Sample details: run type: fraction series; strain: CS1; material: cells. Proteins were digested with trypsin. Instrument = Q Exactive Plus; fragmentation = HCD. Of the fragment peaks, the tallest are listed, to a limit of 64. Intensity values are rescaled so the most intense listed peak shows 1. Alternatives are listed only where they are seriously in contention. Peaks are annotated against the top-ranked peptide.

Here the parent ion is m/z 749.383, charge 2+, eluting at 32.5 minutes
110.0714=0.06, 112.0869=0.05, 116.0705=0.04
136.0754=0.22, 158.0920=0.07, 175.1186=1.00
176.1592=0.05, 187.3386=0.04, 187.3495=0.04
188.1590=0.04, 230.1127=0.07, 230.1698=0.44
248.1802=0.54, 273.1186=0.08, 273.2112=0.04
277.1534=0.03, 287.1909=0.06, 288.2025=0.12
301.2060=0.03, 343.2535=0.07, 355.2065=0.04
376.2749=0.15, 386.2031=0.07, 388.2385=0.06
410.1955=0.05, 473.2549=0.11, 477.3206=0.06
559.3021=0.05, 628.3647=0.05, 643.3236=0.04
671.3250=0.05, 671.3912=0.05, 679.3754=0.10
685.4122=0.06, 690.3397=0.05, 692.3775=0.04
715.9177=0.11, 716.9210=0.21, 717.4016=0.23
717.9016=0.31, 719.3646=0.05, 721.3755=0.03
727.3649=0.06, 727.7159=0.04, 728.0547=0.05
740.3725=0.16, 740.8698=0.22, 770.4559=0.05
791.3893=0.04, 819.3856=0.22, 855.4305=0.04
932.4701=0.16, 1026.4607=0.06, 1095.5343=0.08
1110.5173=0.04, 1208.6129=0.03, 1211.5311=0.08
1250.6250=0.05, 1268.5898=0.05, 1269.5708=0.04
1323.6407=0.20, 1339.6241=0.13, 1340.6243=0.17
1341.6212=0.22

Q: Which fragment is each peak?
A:
mz,ion
175.1186,y1
679.3754,y5
1110.5173,y9
287.1909,b1
388.2385,b2
559.3021,b4
690.3397,b5
819.3856,b6
932.4701,b7
1095.5343,b8
1208.6129,b9
1323.6407,b10
158.0920,y1-NH3
273.1186,y2-NH3
386.2031,y3-NH3
791.3893,y6-NH3
740.3725,precursor-H2O++
740.8698,precursor-NH3++
277.1534,int IY
112.0869,immonium R-NH3
136.0754,immonium Y
230.1698,intact tag

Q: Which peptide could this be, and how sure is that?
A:
1. (tmt)-GTGNMEIYLDR (confidence 99%)

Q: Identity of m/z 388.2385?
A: You are looking at b2 at m/z 388.2385, which corresponds to the first 2 residues (GT), charge 1+.